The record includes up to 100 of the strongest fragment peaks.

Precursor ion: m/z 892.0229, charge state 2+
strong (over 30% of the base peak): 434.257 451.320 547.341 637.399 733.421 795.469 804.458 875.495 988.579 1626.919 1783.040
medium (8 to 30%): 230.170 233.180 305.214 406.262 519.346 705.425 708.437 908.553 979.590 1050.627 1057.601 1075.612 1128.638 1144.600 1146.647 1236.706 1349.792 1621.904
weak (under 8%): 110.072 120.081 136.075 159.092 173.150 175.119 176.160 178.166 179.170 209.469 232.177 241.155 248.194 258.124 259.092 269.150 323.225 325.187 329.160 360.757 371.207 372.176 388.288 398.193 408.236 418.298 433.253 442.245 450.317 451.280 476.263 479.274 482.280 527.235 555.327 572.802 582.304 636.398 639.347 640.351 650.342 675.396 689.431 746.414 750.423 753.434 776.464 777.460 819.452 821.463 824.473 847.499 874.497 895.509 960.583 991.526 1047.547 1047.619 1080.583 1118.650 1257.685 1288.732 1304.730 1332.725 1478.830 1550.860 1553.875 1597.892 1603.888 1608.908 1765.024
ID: (+304.21)-ELWAALSAWK(+304.21)
Confidence in the match: 99%
Mods: a TMTpro tag on the N-terminus and a TMTpro tag on K10 | Mass error: -0.7 ppm | Matched intensity: 74% | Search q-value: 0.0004 | Taxon: Python bivittatus | Order taken from the database: none
Fragment ions: 159.092 W immonium, 258.124 int. WA, 305.214 intact tag, 329.160 int. WAA, 371.207 int. LWA, 406.262 a1, 434.257 b1, 442.245 int. LWAA, 451.320 y1, 519.346 a2, 547.341 b2, 637.399 y2, 675.396 y9^2, 705.425 a3, 708.437 y3, 733.421 b3, 776.464 a4, 777.460 y4-H2O, 795.469 y4, 804.458 b4, 847.499 a5, 875.495 b5, 908.553 y5, 960.583 a6, 979.590 y6, 988.579 b6, 1047.619 a7, 1050.627 y7, 1057.601 b7-H2O, 1075.612 b7, 1118.650 a8, 1128.638 b8-H2O, 1146.647 b8, 1236.706 y8, 1304.730 a9, 1332.725 b9, 1349.792 y9, 1783.040 p

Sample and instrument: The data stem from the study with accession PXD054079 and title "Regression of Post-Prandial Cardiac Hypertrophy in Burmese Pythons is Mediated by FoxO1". The sample was taken from Python bivittatus. Conditions of this sample: material: heart ventricle tissue; mixed: pooled feeding timepoints (TMT multiplex). Proteolysis: trypsin. Measured on Q Exactive HF-X. Note that fragments of known charge are reported as if singly charged.